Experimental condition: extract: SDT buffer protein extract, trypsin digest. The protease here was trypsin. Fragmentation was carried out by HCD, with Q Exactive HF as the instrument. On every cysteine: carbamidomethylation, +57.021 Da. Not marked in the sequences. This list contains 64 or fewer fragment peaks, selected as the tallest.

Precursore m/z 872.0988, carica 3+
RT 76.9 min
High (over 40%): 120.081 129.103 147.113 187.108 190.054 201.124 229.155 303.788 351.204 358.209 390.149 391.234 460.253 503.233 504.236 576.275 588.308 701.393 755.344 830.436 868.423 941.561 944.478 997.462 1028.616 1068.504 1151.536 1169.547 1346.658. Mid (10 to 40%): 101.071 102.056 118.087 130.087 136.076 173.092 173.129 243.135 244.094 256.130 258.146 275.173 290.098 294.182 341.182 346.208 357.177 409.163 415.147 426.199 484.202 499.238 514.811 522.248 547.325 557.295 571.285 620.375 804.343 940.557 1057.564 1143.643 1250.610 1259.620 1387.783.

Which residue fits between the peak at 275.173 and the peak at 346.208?
The peaks are 71.035 apart, matching alanine (A) with residue mass 71.037.

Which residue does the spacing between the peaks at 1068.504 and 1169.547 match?
gap=101.043; residue=threonine (T); residue mass=101.048

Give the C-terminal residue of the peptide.
It is lysine (K).

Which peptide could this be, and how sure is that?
{"(ac)-M(ox)DLTHVLEATVSSDLNELQNAQK": "secure, 98%"}

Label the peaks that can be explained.
1151.536 -> b10-H2O; 944.478 -> y8; 755.344 -> b6; 1068.504 -> b9; 997.462 -> b8; 1346.658 -> y12; 351.204 -> y6^2; 868.423 -> b7; 460.253 -> y4; 147.113 -> y1; 187.108 -> int VS; 1169.547 -> b10; 129.103 -> y1-H2O; 588.308 -> y5; 201.124 -> int TV; 190.054 -> b1; 701.393 -> y6; 830.436 -> y7; 576.275 -> b10-H2O^2; 101.071 -> imm(Q); 346.208 -> y3; 571.285 -> y5-NH3; 1057.564 -> y9; 1259.620 -> y11; 130.087 -> y1-NH3; 173.092 -> int AT; 290.098 -> int SSD; 102.056 -> imm(E); 1250.610 -> b11-H2O; 258.146 -> y2-NH3; 243.135 -> int LE; 275.173 -> y2; 357.177 -> int LNE; 244.094 -> int NE; 173.129 -> int TV-CO; 499.238 -> b8^2

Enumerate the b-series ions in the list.
b1, b6, b7, b8, b9 and b10.

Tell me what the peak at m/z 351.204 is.
The ion observed at m/z 351.204 is y6^2. It represents the last 6 residues (LQNAQK), charge 2+.